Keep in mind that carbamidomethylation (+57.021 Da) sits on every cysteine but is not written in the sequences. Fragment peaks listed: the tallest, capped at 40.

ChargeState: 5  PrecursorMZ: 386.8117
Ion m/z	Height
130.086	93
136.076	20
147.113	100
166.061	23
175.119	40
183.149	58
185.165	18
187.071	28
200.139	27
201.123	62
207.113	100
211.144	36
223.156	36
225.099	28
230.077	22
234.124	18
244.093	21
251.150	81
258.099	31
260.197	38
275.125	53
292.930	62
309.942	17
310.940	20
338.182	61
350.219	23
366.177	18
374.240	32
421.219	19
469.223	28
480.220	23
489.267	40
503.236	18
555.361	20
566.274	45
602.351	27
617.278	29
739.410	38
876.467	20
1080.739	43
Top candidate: KVLHSFGEGVHHLDNLK [90%]
Intensity explained: 39% | Measured neutral mass: 1929.022 Da | Stretches of unproven order: K1-V10
Fragment ions:
y1 147.113
y1-17 130.086
int(LHS) 338.182
y4 489.267
y2 260.197
y6 739.410
b2-17 211.144
y3 374.240
y5 602.351
int(HLDN) 480.220
int(VLH) 350.219
int(GEG) 244.093
y7 876.467
int(HLD) 366.177
int(HHLD) 503.236

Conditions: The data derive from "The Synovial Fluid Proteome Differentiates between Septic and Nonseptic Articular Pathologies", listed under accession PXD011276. Biological source: Equus caballus. Sample details: material: synovial fluid; health: osteoarthritis; extract: ProteoMiner low-abundance protein enrichment, on-bead tryptic digest. The proteins had been digested by trypsin. Acquisition was done on Q Exactive.